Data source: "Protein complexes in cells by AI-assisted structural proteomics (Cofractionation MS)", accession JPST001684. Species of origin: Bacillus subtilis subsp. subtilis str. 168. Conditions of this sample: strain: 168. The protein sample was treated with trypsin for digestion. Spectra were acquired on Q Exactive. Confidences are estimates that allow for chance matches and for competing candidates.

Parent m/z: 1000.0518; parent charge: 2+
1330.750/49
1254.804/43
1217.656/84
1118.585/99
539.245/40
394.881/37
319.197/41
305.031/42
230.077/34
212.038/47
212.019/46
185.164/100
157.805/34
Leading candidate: VIDNNIIVLEDLTLDTAK
Confidence: 60%
Measured neutral mass: 1998.089 Da
Fragment annotation:
185.164	a2
230.077	internal DN
319.197	y3
539.245	b5-NH3
1118.585	y10
1217.656	y11
1330.750	y12